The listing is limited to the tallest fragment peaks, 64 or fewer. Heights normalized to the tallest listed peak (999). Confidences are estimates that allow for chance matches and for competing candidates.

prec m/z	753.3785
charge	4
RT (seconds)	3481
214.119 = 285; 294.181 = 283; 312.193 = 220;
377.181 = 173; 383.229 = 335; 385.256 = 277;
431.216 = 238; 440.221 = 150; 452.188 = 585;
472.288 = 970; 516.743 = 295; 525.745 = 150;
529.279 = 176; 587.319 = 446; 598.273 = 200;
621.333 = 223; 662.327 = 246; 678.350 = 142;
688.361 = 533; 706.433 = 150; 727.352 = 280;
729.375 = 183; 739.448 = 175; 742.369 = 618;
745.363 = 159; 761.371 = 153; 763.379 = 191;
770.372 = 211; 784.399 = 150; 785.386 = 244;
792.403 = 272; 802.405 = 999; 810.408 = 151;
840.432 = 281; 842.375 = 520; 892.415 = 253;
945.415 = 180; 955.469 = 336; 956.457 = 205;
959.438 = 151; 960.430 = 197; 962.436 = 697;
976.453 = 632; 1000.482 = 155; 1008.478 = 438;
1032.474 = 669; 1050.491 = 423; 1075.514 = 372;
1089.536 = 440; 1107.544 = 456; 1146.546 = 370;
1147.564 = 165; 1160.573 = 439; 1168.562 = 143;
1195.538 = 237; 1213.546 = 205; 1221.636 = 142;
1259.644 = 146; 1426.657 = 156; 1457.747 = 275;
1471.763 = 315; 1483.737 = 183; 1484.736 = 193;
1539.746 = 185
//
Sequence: ADHQPLTEASYVNLPTIALC(+71.04)NTDSPLR
Conf.: 90%
Modifications: propionamide on C20; Theoretical neutral mass: 3009.4866 Da; Precursor mass error: -0.6 ppm; Share of listed intensity explained: 57%; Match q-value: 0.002; Neutral mass: 3009.485 Da
Peak identities:
214.119: internal-VN
294.181: internal-PLT-H2O
312.193: internal-PLT
377.181: internal-YVN
383.229: internal-PTIA
385.256: y3
452.188: b4
472.288: y4
516.743: b10-H2O^2
525.745: b10^2
587.319: y5
598.273: b11-H2O^2
662.327: b6
688.361: y6
745.363: b7-H2O
761.371: b14-H2O^2
763.379: b7
770.372: b14^2
784.399: y7-H2O
785.386: y7-NH3
802.405: y7
892.415: b8
976.453: y8
1032.474: b10-H2O
1050.491: b10
1089.536: y9
1160.573: y10
1195.538: b11-H2O
1213.546: b11
1426.657: b13
1471.763: y13
1539.746: b14

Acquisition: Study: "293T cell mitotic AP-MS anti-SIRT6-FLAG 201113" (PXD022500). Sample from Homo sapiens. The sample: strain: HEK293T; material: cells; treatment: paclitaxel (mitotic arrest); time: mitosis; medium: DMEM with 10% fetal bovine serum; extract: anti-FLAG immunoprecipitation, in-gel digest. The enzyme used for digestion was trypsin. Acquisition details: instrument Q Exactive HF, fragmentation HCD.